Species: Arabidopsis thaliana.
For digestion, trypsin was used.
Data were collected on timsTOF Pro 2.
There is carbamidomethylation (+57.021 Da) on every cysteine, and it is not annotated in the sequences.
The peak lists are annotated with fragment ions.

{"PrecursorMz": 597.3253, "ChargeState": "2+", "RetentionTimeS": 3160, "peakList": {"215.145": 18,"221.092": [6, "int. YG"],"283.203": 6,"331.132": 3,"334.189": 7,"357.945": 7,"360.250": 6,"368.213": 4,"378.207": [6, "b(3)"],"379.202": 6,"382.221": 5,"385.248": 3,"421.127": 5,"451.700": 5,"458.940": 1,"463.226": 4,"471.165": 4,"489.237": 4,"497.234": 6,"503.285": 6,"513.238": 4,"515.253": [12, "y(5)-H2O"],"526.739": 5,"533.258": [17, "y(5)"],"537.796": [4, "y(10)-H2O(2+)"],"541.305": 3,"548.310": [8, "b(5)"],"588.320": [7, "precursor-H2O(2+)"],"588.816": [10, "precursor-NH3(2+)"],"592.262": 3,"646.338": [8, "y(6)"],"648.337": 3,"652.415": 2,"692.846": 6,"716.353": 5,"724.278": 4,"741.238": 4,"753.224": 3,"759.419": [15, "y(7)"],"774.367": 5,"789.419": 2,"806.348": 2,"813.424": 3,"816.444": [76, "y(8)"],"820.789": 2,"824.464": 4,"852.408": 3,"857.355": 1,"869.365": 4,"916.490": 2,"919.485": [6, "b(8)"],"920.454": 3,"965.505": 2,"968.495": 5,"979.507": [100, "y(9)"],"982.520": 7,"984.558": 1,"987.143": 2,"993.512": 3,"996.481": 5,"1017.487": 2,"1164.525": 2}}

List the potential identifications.
TLYGLIEEAGK - 99%

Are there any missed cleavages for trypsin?
Count: 0.

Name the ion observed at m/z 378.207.
The ion observed at m/z 378.207 is b(3). It represents the first 3 residues (TLY), charge 1+.